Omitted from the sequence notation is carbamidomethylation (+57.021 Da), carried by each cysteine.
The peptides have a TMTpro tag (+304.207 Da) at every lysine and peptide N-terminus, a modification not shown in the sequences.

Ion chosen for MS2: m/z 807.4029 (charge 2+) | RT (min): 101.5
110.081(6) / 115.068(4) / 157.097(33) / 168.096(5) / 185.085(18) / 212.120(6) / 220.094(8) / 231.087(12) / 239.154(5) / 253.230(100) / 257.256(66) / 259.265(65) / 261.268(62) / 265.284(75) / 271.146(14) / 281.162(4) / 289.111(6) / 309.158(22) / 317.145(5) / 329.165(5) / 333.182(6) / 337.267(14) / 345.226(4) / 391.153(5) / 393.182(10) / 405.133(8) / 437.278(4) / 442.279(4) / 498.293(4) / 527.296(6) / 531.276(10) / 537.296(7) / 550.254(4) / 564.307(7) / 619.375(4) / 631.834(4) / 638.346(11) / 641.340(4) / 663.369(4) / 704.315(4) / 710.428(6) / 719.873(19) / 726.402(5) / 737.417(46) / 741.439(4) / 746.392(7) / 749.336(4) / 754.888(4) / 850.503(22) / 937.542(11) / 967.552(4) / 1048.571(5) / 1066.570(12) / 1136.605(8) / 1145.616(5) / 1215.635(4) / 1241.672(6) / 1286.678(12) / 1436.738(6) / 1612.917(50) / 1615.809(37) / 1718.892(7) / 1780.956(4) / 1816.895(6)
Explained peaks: 220.094 = y2; 317.145 = y3; 537.296 = b2; 638.346 = b3; 737.417 = b4; 850.503 = b5; 937.542 = b6; 1048.571 = b7-H2O; 1066.570 = b7
Proposed sequence: MTTVLSESSGPSN (85%)
Mods: only the fixed ones | Formula: C60[13C]7H113N15[15N]2O26S | Calculated mass: 1612.7939 Da | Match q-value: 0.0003 | Observed mass: 1612.791 Da | Termini: one end was not made by the enzyme | Residues the ladder does not order: M1-T2, S8-G10, S12-N13

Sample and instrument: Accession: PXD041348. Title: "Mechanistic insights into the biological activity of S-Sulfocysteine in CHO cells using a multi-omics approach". Species: Cricetulus griseus. Sample conditions: run type: fraction series; strain: CHO-K1 GS; material: cells; extract: tryptic peptides, high pH reversed-phase fraction; fraction: fraction 2. Protein digestion was performed with trypsin. The instrument used was timsTOF Pro.